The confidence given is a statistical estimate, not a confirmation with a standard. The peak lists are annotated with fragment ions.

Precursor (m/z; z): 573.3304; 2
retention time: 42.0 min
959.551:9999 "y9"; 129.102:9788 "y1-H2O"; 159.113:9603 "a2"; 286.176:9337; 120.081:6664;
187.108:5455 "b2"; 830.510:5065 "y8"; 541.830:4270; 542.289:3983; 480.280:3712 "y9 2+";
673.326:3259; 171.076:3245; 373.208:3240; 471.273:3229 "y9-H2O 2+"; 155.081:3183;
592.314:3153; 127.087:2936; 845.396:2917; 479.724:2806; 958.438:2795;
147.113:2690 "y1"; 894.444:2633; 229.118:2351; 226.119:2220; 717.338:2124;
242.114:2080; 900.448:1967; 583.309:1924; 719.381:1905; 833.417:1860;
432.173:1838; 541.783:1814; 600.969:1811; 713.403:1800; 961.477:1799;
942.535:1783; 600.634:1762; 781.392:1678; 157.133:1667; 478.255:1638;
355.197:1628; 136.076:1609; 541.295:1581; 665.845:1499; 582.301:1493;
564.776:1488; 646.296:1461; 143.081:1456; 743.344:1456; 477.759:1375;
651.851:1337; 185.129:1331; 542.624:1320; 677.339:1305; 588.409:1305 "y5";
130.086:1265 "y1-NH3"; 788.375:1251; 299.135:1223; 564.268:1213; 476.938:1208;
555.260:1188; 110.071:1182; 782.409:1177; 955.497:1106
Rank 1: SVEGNASKILK
Confidence in the match: 0.90
Molecular formula: C49H88N14O17; Backbone bonds with an ion: 4 of 10; Protein: Girdin (CCDC88A, Q3V6T2); Precursor neutral mass: 1144.646 Da; Stretches of unproven order: S1-V2, G4-A6, S7-L10

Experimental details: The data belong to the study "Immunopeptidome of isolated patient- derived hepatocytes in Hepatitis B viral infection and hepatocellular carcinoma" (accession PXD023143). Sample: Homo sapiens. The study maps HLA class I peptides presented by primary hepatocytes isolated from liver tissue of patients with HBV infection and/or hepatocellular carcinoma, to find HBV-derived and tumour-associated antigen peptides for immunotherapy. Hepatocytes from tumour-free and tumour tissues were isolated without perfusion, HLA-I complexes were immunoprecipitated, and the eluted peptides were identified by LC-MS/MS. The sample: extract: HLA-I bound peptides (immunoprecipitation). Digestion: none; peptides measured without protease treatment. Peptides were fragmented with HCD and the spectra were recorded on Orbitrap Fusion Lumos.